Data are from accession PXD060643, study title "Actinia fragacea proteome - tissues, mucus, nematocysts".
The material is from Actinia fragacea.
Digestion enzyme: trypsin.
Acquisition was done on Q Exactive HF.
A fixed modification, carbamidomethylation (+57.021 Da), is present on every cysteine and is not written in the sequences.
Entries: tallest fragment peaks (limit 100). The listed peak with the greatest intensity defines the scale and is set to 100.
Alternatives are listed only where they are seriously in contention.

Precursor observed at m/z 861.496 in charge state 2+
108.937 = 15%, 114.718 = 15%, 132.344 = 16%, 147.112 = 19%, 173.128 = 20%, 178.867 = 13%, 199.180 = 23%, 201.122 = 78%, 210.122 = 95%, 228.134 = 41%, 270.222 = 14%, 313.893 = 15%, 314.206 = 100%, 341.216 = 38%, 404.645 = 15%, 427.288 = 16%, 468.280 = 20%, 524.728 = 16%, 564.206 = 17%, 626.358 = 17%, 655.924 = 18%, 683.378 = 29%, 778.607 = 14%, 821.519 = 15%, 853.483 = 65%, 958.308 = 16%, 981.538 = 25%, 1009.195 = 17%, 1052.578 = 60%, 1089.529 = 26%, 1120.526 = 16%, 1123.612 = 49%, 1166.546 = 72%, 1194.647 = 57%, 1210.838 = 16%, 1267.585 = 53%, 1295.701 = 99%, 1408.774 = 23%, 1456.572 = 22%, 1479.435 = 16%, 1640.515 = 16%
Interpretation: TVLITAAAQGIGHASAIK (0.99)
Mods: none; Bond coverage: 11 of 17; Observed mass: 1720.977 Da; Order taken from the database: T1-V2, G10-I11, H13-I17
Peak labels: 314.206 b3 | 1295.701 y14 | 201.122 b2 | 853.483 y9 | 1052.578 y11 | 1194.647 y13 | 1123.612 y12 | 228.134 GIG internal | 683.378 y7 | 981.538 y10 | 1408.774 y15 | 173.128 a2 | 147.112 y1 | 626.358 y6 | 427.288 b4